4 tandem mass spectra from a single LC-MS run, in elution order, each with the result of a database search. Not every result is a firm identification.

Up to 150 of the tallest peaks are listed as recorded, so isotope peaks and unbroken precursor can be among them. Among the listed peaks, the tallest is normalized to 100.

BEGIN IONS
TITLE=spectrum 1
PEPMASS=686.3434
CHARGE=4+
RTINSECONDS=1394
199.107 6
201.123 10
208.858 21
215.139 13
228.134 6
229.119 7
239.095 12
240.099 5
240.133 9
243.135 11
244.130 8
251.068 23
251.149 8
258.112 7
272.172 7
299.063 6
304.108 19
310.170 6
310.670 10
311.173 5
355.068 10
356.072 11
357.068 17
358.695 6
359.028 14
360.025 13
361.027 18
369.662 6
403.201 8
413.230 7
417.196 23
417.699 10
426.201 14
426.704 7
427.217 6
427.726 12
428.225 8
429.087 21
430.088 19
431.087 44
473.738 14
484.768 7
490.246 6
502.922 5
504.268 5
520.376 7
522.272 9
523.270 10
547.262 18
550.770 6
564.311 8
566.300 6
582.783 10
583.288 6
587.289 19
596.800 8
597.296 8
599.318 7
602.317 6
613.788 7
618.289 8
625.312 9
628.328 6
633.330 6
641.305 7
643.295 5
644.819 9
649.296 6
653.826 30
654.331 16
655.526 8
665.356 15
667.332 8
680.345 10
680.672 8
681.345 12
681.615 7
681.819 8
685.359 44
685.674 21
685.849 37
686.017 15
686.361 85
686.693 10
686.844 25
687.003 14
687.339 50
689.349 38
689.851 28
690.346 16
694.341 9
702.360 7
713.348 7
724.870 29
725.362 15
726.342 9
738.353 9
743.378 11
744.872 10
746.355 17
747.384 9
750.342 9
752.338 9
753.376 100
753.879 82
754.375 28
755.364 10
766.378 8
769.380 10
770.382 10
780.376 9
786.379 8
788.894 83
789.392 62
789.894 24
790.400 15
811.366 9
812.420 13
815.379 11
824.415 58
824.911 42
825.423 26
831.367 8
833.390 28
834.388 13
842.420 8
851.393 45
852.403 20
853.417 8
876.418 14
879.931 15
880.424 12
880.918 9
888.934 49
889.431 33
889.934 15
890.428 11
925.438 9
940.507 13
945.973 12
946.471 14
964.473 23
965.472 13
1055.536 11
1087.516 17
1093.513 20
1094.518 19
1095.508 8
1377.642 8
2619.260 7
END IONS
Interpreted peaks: [(564.31, "y5"), (665.36, "y6 +T"), (812.42, "y7 +F"), (940.51, "y8 +K"), (1055.54, "y9 +D"), (596.80, "y10^2 +H"), (625.31, "y11^2 +G"), (653.83, "y12^2 +G"), (689.35, "y13^2 +A"), (724.87, "y14^2 +A"), (753.38, "y15^2 +G"), (788.89, "y16^2 +A"), (824.42, "y17^2 +A"), (888.93, "y18^2 +E"), (876.42, "y26^3"), (587.29, "b6"), (750.34, "b7 +Y"), (851.39, "b8 +T"), (964.47, "b9 +I"), (1093.51, "b10 +E"), (726.34, "b22^3"), (755.36, "b23^3 +S"), (644.82, "y12-H2O^2"), (680.35, "y13-H2O^2"), (744.87, "y15-NH3^2"), (780.38, "y16-NH3^2"), (879.93, "y18-H2O^2"), (833.39, "b8-H2O"), (681.35, "precursor-H2O^4"), (215.14, "internal-TI"), (243.14, "internal-IE"), (244.13, "internal-DK"), (654.33, "y12^2 M+1"), (689.85, "y13^2 M+1"), (753.88, "y15^2 M+1"), (754.38, "y15^2 M+2"), (789.39, "y16^2 M+1"), (789.89, "y16^2 M+2"), (790.40, "y16^2 M+3"), (824.91, "y17^2 M+1"), (834.39, "b8-H2O M+1"), (852.40, "b8 M+1"), (889.43, "y18^2 M+1"), (889.93, "y18^2 M+2"), (890.43, "y18^2 M+3"), (965.47, "b9 M+1"), (1094.52, "b10 M+1")]
Shortlist: {"IPATGM(+15.99)YTIEAAGAAGGHDKFTSSSKR picked at isotope +2": 0.95}

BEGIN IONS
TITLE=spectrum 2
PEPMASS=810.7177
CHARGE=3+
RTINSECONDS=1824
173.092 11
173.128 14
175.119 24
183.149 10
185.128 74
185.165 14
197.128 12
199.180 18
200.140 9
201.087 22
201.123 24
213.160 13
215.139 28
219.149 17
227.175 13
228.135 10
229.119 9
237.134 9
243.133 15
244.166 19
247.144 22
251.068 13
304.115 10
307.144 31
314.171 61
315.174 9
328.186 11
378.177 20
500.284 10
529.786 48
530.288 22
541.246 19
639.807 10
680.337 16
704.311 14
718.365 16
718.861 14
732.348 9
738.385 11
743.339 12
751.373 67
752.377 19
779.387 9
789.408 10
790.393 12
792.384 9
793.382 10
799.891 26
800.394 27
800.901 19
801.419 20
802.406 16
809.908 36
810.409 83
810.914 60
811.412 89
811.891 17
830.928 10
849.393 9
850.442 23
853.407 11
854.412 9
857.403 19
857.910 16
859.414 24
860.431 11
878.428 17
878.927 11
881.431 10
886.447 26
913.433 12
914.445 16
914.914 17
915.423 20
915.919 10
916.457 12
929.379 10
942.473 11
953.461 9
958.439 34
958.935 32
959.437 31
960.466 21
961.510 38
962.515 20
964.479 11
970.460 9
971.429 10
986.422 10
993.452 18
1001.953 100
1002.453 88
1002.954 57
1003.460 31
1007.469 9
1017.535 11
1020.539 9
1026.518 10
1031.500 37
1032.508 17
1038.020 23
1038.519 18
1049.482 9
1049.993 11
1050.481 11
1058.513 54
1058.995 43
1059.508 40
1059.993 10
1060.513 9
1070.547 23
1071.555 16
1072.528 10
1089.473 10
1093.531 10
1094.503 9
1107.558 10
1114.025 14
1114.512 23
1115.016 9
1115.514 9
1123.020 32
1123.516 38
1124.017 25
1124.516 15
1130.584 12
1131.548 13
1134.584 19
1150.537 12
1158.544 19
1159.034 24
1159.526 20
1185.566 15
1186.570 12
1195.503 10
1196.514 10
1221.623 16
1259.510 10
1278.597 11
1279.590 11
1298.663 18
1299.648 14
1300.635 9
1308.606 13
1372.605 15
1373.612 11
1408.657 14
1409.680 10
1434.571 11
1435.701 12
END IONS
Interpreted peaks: [(307.14, "y2 +C(+57.02)K"), (378.18, "y3 +A"), (541.25, "y4 +Y"), (704.31, "y5 +Y"), (914.45, "y7 +PL"), (1070.55, "y8 +R"), (1185.57, "y9 +D"), (1298.66, "y10 +L"), (1435.70, "y11 +H"), (718.37, "y11^2"), (799.89, "y12^2 +Y"), (857.40, "y13^2 +D"), (914.91, "y14^2 +D"), (958.44, "y15^2 +S"), (1001.95, "y16^2 +S"), (1058.51, "y17^2 +L"), (1123.02, "y18^2 +E"), (1158.54, "y19^2 +A"), (185.13, "b2 +LA"), (314.17, "b3 +E"), (993.45, "y16-NH3^2"), (1049.48, "y17-H2O^2"), (1114.03, "y18-H2O^2"), (1114.51, "y18-NH3^2"), (315.17, "b3 M+1"), (718.86, "y11^2 M+1"), (800.39, "y12^2 M+1"), (800.90, "y12^2 M+2"), (857.91, "y13^2 M+1"), (915.42, "y14^2 M+1"), (915.92, "y14^2 M+2"), (958.94, "y15^2 M+1"), (959.44, "y15^2 M+2"), (1002.45, "y16^2 M+1"), (1002.95, "y16^2 M+2"), (1003.46, "y16^2 M+3"), (1071.56, "y8 M+1"), (1115.02, "y18-NH3^2 M+1"), (1115.51, "y18-NH3^2 M+2"), (1123.52, "y18^2 M+1"), (1124.02, "y18^2 M+2"), (1124.52, "y18^2 M+3"), (1186.57, "y9 M+1")]
Shortlist: {"LAELSSDDYHLDRPLYYAC(+57.02)K picked at isotope +1": 0.99}

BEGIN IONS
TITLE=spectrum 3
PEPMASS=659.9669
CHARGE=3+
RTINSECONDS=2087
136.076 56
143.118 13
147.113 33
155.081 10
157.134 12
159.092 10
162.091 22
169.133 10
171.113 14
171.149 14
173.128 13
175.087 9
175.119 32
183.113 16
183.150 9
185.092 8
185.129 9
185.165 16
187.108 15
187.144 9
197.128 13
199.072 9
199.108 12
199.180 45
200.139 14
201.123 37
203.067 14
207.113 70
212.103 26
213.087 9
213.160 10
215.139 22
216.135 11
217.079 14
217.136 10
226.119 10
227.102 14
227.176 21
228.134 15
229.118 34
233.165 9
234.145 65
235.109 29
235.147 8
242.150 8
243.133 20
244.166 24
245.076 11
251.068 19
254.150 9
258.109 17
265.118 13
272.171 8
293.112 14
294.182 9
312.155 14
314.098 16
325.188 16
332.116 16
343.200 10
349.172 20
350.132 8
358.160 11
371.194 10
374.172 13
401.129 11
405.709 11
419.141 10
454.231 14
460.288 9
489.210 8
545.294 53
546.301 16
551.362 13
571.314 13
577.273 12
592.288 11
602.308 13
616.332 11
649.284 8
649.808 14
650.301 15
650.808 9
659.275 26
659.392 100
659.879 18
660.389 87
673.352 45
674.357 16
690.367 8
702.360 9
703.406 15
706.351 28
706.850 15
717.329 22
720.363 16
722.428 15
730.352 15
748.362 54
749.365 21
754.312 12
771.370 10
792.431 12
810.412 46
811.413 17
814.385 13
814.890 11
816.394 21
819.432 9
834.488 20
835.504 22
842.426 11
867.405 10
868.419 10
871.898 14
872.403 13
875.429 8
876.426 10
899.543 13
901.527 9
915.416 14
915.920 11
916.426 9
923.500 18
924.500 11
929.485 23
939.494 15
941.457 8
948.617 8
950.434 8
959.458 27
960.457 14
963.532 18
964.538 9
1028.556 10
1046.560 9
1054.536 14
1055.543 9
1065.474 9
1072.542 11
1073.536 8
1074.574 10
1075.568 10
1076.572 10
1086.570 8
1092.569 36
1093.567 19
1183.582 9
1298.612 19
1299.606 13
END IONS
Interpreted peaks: [(147.11, "y1 +K"), (234.15, "y2 +S"), (349.17, "y3 +D"), (175.09, "y3^2"), (545.29, "y5 +PV"), (616.33, "y6 +A"), (673.35, "y7 +G"), (810.41, "y8 +H"), (405.71, "y8^2"), (923.50, "y9 +L"), (814.39, "y15^2"), (871.90, "y16^2 +D"), (915.42, "y17^2 +S"), (235.11, "b2 +FS"), (350.13, "b3 +D"), (216.14, "y2-H2O"), (207.11, "a2"), (226.12, "internal-GAP"), (312.16, "internal-PVD"), (325.19, "internal-GAPV"), (358.16, "internal-EID"), (235.15, "y2 M+1"), (546.30, "y5 M+1"), (674.36, "y7 M+1"), (811.41, "y8 M+1"), (814.89, "y15^2 M+1"), (872.40, "y16^2 M+1"), (915.92, "y17^2 M+1"), (916.43, "y17^2 M+2"), (924.50, "y9 M+1")]
Shortlist: {"FSDAEIDEM(+15.99)LHGAPVDSK picked at isotope +1": 0.99}

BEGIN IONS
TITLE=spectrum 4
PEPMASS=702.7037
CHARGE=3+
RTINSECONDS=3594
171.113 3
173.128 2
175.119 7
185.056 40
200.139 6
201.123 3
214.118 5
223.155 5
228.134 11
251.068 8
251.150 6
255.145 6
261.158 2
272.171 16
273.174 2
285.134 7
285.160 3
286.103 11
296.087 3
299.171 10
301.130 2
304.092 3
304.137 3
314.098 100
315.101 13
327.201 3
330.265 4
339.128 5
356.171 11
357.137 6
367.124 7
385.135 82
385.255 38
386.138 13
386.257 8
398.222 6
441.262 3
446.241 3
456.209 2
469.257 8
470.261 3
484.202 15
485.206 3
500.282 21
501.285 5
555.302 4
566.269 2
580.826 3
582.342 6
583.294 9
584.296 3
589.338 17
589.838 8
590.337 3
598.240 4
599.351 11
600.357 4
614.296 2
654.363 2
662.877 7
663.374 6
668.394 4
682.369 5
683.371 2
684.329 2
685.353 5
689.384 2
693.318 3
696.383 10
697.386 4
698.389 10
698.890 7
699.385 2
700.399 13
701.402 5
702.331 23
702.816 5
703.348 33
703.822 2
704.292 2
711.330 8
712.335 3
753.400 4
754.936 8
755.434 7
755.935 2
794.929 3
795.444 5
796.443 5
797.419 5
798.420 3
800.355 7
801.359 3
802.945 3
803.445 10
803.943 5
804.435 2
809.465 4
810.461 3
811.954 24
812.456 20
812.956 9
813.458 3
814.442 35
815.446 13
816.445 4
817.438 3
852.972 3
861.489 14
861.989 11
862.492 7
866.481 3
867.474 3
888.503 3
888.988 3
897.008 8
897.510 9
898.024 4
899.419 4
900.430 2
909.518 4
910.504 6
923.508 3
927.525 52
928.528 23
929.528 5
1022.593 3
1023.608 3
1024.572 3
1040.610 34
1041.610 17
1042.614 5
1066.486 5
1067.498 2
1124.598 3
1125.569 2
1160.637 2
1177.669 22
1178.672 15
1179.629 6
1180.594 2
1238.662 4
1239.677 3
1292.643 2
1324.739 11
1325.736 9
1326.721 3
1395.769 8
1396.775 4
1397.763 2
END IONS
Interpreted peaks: [(175.12, "y1 +R"), (272.17, "y2 +P"), (385.26, "y3 +I"), (500.28, "y4 +D"), (599.35, "y5 +V"), (700.40, "y6 +T"), (814.44, "y7 +N"), (927.53, "y8 +L"), (1040.61, "y9 +I"), (1177.67, "y10 +H"), (589.34, "y10^2"), (1324.74, "y11 +F"), (662.88, "y11^2"), (1395.77, "y12 +A"), (698.39, "y12^2"), (754.94, "y13^2 +L"), (811.95, "y14^2 +N"), (861.49, "y15^2 +V"), (897.01, "y16^2 +A"), (185.06, "b2 +S(-18.01)D"), (314.10, "b3 +E"), (385.14, "b4 +A"), (484.20, "b5 +V"), (598.24, "b6 +N"), (711.33, "b7 +L"), (1066.49, "b10 +AFH"), (255.15, "y2-NH3"), (797.42, "y7-NH3"), (909.52, "y8-H2O"), (910.50, "y8-NH3"), (1022.59, "y9-H2O"), (1160.64, "y10-NH3"), (580.83, "y10-NH3^2"), (654.36, "y11-NH3^2"), (689.38, "y12-H2O^2"), (802.95, "y14-H2O^2"), (803.45, "y14-NH3^2"), (852.97, "y15-NH3^2"), (296.09, "b3-H2O"), (367.12, "b4-H2O"), (693.32, "b7-H2O"), (286.10, "a3"), (357.14, "a4"), (456.21, "a5"), (171.11, "internal-AV"), (173.13, "internal-TV-CO"), (200.14, "internal-NL-CO"), (201.12, "internal-TV"), (214.12, "internal-VN"), (223.16, "internal-HI-CO"), (228.13, "internal-NL"), (251.15, "internal-HI"), (285.13, "internal-FH"), (299.17, "internal-NLA"), (327.20, "internal-VNL"), (356.17, "internal-AFH"), (446.24, "internal-NLAF"), (469.26, "internal-LAFH"), (273.17, "y2 M+1"), (315.10, "b3 M+1"), (386.14, "b4 M+1"), (386.26, "y3 M+1"), (470.26, "internal-LAFH M+1"), (485.21, "b5 M+1"), (501.29, "y4 M+1"), (589.84, "y10^2 M+1"), (590.34, "y10^2 M+2"), (600.36, "y5 M+1"), (663.37, "y11^2 M+1"), (698.89, "y12^2 M+1"), (701.40, "y6 M+1"), (712.34, "b7 M+1"), (755.43, "y13^2 M+1"), (755.94, "y13^2 M+2"), (798.42, "y7-NH3 M+1"), (803.94, "y14-NH3^2 M+1"), (812.46, "y14^2 M+1"), (812.96, "y14^2 M+2"), (813.46, "y14^2 M+3"), (815.45, "y7 M+1"), (816.45, "y7 M+2"), (861.99, "y15^2 M+1"), (862.49, "y15^2 M+2"), (897.51, "y16^2 M+1"), (928.53, "y8 M+1"), (929.53, "y8 M+2"), (1041.61, "y9 M+1"), (1042.61, "y9 M+2"), (1067.50, "b10 M+1"), (1178.67, "y10 M+1"), (1325.74, "y11 M+1"), (1396.78, "y12 M+1")]
Shortlist: {"S(-18.01)DEAVNLAFHILNTVDIPR": 0.80, "SD(-18.01)EAVNLAFHILNTVDIPR": 0.05}
The doubt is over which residue is modified.

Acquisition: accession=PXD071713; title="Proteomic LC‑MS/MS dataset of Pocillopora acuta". Biological source: Pocillopora acuta. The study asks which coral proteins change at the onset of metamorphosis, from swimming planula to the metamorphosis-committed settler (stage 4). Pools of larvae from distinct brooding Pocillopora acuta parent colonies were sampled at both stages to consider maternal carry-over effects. The sample: material: whole larvae (pool of 10); time: planula larva. Enzymatic digestion was performed using trypsin. Spectra were recorded on Q Exactive HF using HCD fragmentation.